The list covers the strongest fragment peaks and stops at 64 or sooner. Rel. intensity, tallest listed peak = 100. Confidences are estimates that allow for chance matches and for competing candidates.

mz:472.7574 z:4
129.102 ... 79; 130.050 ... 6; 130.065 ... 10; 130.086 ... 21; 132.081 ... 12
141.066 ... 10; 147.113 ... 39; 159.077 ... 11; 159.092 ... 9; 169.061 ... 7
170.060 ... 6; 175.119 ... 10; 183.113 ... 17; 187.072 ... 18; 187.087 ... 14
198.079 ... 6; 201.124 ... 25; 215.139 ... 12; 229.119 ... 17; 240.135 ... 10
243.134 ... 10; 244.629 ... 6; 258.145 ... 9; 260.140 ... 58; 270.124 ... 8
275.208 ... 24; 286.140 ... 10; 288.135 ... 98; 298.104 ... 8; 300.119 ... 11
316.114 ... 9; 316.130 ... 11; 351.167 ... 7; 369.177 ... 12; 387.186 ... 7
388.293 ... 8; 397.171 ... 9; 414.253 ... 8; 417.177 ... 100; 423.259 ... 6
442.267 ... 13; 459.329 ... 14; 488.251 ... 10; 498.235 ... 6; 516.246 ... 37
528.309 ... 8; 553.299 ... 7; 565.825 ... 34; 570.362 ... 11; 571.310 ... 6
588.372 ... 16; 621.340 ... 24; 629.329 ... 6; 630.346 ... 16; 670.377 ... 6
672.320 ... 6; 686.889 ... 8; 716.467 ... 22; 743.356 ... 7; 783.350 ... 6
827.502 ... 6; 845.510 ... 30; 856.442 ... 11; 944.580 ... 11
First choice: TWEVLEGEVEKEALKK
Conf.: 99%
Other possibilities: none found
Calculated mass: 1886.9989 Da
Precursor mass error: +0.8 ppm
Matched intensity: 84%
Cleavages seen: 13 of 15
Precursor neutral mass: 1887.000 Da
Order taken from the database: T1-W2, G7-E8
Fragment annotation: 129.102 -> y(1)-H2O | 130.086 -> y(1)-NH3 | 147.113 -> y(1) | 159.077 -> internal EG-CO | 159.092 -> Imm-W | 169.061 -> internal EG-H2O | 187.072 -> internal EG | 201.124 -> internal EV-CO | 215.139 -> internal LE-CO | 229.119 -> internal EV | 240.135 -> internal EK-H2O | 243.134 -> internal LE | 258.145 -> internal EK | 260.140 -> a(2) | 270.124 -> b(2)-H2O | 275.208 -> y(2) | 286.140 -> internal GEV | 288.135 -> b(2) | 298.104 -> internal EGE-H2O | 316.114 -> internal EGE | 316.130 -> internal WE | 369.177 -> internal EKE-H2O | 387.186 -> internal EKE | 388.293 -> y(3) | 414.253 -> y(7)-H2O++ | 417.177 -> b(3) | 423.259 -> y(7)++ | 442.267 -> internal KEAL | 459.329 -> y(4) | 488.251 -> a(4) | 498.235 -> b(4)-H2O | 516.246 -> b(4) | 528.309 -> y(9)-H2O++ | 565.825 -> y(10)++ | 570.362 -> y(5)-H2O | 588.372 -> y(5) | 621.340 -> y(11)-H2O++ | 629.329 -> b(5) | 630.346 -> y(11)++ | 686.889 -> y(12)++ | 716.467 -> y(6) | 827.502 -> y(7)-H2O | 845.510 -> y(7) | 944.580 -> y(8)

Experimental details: Sample species: Homo sapiens. The sample: clinical group: histologically normal; time: fetal; material: liver; extract: basic reversed-phase peptide fractionation; method: basic reversed-phase fractionation, LTQ Orbitrap Elite; fraction: 17. Ion dissociation was performed by HCD.